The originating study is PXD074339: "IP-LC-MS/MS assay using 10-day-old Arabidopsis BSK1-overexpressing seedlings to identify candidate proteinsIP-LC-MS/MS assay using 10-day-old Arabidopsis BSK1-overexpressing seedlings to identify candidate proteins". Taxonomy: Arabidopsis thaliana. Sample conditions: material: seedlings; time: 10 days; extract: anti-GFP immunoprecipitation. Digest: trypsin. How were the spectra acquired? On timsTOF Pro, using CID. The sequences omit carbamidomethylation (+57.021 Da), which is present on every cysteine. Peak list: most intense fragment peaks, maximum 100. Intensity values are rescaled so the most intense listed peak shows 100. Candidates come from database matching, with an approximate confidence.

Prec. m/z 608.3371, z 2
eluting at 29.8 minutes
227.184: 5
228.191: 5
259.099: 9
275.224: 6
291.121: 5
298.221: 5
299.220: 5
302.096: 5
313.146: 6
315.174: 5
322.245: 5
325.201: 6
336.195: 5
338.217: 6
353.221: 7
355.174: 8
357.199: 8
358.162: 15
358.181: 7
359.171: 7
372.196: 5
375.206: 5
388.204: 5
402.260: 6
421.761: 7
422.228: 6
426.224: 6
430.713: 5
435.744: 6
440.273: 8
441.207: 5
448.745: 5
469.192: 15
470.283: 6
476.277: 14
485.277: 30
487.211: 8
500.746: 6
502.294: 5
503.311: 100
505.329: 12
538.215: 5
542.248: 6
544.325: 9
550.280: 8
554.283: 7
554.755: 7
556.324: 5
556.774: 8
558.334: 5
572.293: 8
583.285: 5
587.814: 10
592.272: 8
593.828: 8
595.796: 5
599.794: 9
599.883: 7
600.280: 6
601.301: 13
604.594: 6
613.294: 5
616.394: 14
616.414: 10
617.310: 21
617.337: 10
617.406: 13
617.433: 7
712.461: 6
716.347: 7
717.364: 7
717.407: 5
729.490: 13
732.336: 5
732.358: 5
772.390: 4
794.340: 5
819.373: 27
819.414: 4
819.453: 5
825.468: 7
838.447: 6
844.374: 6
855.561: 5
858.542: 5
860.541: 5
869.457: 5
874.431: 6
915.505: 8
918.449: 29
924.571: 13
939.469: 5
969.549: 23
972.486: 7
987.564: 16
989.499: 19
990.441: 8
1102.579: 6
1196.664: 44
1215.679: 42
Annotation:
int. PMK 357.199
b3 358.162
b4-H2O 469.192
int. IPMK 470.283
y8-H2O++ 485.277
b4 487.211
y4 503.311
b5 600.280
y5 616.394
y6-NH3 712.461
y6 729.490
y8-H2O 969.549
y8 987.564
precursor 1215.679
Peptide matches:
- EVEEIIPMKK | 99%
Mods: none
Monoisotopic mass: 1214.6581 Da
Precursor mass error: +1.3 ppm
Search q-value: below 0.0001
Measured neutral mass: 1214.660 Da
Stretches of unproven order: E1-V2, P7-K10